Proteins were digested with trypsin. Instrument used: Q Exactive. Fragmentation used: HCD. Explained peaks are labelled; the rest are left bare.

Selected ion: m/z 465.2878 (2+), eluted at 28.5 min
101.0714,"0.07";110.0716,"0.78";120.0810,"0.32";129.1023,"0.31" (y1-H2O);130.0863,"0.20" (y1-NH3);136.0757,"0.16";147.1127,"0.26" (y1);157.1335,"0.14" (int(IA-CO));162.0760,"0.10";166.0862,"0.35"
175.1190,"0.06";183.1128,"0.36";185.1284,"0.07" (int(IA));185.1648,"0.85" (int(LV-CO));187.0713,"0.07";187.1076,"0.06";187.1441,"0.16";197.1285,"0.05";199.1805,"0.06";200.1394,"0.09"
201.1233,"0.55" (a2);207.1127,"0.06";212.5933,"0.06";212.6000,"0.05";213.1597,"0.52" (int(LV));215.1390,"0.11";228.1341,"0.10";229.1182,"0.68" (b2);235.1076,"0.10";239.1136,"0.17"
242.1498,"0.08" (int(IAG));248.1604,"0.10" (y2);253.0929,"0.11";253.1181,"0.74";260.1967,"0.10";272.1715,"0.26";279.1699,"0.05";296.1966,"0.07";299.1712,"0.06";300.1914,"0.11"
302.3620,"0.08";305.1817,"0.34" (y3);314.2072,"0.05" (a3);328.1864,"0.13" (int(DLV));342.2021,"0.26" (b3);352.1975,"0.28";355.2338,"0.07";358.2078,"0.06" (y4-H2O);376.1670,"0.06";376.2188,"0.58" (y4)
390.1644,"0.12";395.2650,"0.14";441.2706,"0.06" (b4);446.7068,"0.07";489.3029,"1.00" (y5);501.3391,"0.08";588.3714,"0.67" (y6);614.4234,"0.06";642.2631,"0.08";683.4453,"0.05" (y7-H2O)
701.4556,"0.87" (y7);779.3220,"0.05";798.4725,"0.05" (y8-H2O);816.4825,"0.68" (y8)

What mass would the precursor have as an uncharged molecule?
928.561 Da, obtained as 2 × (m/z − 1.00728).

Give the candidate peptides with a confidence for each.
{"LDLVIAGTK": 0.99}

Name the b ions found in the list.
b2, b3 and b4.

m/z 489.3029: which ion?
The annotation at m/z 489.3029 is y5, which stands for the last 5 residues (IAGTK), charge 1+.

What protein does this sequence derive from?
Polyribonucleotide nucleotidyltransferase (pnp, Q5ZRV8), residues 174 to 182.

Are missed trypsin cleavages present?
None were missed.